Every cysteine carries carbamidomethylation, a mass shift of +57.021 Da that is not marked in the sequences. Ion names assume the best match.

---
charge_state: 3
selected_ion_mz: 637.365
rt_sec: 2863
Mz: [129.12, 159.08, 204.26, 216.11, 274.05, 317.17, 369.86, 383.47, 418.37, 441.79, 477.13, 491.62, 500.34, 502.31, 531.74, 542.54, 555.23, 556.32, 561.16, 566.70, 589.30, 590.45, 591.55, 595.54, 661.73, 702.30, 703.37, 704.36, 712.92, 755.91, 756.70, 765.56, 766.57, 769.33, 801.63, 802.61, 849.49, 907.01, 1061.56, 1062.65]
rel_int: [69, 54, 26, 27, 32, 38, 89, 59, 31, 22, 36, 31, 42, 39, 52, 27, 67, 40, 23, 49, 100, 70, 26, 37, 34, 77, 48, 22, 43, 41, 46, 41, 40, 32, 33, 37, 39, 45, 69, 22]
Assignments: 204.26 [y2], 317.17 [y3], 159.08 [y3 2+], 502.31 [y5], 589.30 [y6], 702.30 [y7], 801.63 [y8], 555.23 [b11 2+], 661.73 [b13 2+], 129.12 [y1-H2O]
Best match: GRPKDLVSGAQVLSGQLGK - 0.99
Modifications: none; Chemical formula: C82H144N26O26; Calculated monoisotopic mass: 1909.0745 Da; Explained intensity: 31%; Bonds covered: 6 of 18; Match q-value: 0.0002; From protein: Helix-turn-helix transcriptional regulator (BK022_13645, A0A1S1P4R0); Organism: Methylorubrum extorquens; Observed mass: 1909.073 Da; Residues the ladder does not order: G1-Q11, G15-Q16, G18-K19

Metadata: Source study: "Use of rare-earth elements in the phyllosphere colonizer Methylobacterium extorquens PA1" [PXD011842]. In terms of species, the sample is from Methylorubrum extorquens PA1. Proteolysis was carried out with trypsin. Fragmentation by HCD; spectra measured on Orbitrap Fusion. Fragment masses are of low resolution, good to about 0.5 m/z.